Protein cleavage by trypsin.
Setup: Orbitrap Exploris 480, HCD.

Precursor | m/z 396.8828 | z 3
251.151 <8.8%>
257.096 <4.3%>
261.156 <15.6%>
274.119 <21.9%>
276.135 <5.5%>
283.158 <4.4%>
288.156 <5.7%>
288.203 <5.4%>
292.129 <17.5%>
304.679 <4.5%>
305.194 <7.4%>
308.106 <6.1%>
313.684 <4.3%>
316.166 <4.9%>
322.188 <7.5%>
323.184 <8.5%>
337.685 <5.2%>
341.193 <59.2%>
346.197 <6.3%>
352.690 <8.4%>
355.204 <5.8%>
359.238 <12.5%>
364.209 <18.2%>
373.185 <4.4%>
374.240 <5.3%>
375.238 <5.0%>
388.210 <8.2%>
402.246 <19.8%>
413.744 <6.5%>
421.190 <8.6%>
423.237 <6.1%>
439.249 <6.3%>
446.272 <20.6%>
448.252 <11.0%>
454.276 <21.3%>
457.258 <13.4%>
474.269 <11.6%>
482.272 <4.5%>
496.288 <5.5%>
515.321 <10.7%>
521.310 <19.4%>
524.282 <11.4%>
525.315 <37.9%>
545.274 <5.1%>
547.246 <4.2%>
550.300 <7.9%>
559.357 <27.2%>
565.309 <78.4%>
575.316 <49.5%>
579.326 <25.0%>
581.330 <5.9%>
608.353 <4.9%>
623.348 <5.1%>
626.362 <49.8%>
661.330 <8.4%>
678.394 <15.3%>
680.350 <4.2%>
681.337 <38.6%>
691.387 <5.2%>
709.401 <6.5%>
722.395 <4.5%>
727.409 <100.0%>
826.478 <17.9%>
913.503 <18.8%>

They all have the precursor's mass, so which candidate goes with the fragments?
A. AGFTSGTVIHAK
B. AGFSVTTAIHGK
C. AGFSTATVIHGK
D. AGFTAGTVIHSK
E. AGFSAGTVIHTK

AGFSVTTAIHGK, listed as B.

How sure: 0.99
Peak identities: [(341.19, "y3"), (454.28, "y4"), (525.32, "y5"), (626.36, "y6"), (313.68, "y6 2+"), (727.41, "y7"), (364.21, "y7 2+"), (826.48, "y8"), (413.74, "y8 2+"), (913.50, "y9"), (457.26, "y9 2+"), (276.14, "b3"), (323.18, "y3-H2O"), (608.35, "y6-H2O"), (304.68, "y6-H2O 2+"), (709.40, "y7-H2O"), (355.20, "y7-H2O 2+"), (448.25, "y9-H2O 2+"), (550.30, "y11-H2O 2+"), (545.27, "b6-H2O"), (251.15, "int IH"), (274.12, "int GFS-H2O"), (288.16, "int SVT"), (292.13, "int GFS"), (322.19, "int AIH"), (423.24, "int TAIH")]